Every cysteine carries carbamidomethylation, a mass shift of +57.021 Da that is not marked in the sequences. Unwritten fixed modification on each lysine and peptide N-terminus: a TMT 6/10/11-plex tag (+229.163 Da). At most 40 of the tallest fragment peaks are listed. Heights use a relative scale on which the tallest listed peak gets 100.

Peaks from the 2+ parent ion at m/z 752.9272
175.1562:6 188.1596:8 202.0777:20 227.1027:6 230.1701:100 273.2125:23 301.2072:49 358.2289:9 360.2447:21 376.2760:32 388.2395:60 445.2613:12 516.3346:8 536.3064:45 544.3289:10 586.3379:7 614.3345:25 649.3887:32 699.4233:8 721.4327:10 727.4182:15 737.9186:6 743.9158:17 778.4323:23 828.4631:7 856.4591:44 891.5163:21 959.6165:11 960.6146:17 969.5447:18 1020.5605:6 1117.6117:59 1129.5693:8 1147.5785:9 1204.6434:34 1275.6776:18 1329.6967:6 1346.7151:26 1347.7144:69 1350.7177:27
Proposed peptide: ASPELEICK (confidence 0.99)
Mods: only the fixed ones
Matched intensity: 71%
Bonds covered: 8 of 8
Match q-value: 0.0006
Residues the ladder does not order: none
Assignments:
175.1562 6 n/a
188.1596 8 n/a
202.0777 20 n/a
227.1027 6 PE internal
230.1701 100 tag ion
273.2125 23 a(1)
301.2072 49 b(1)
358.2289 9 n/a
360.2447 21 a(2)
376.2760 32 y(1)
388.2395 60 b(2)
445.2613 12 n/a
516.3346 8 n/a
536.3064 45 y(2)
544.3289 10 n/a
586.3379 7 a(4)
614.3345 25 b(4)
649.3887 32 y(3)
699.4233 8 a(5)
721.4327 10 n/a
727.4182 15 b(5)
737.9186 6 n/a
743.9158 17 precursor-H2O(2+)
778.4323 23 y(4)
828.4631 7 a(6)
856.4591 44 b(6)
891.5163 21 y(5)
959.6165 11 n/a
960.6146 17 n/a
969.5447 18 b(7)
1020.5605 6 y(6)
1117.6117 59 y(7)
1129.5693 8 b(8)
1147.5785 9 n/a
1204.6434 34 y(8)
1275.6776 18 n/a
1329.6967 6 n/a
1346.7151 26 n/a
1347.7144 69 n/a
1350.7177 27 n/a

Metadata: Sample origin: Chryseobacterium sp. P567. A doxycycline-degrading bacterium, Chryseobacterium sp. WX1, was studied to understand the molecular basis of doxycycline degradation. Cells were grown in triplicate in degradation medium with or without doxycycline (50 mg/L) for 24 h, and proteomes were compared by TMT-labelled quantitative proteomics, with the pooled TMT sample fractionated into 14 runs. Sample details: strain: WX1; material: cells; time: 24 h; medium: doxycycline degradation medium. Digestion: trypsin. For these measurements the instrument was Orbitrap Exploris 480 and fragmentation was done by HCD.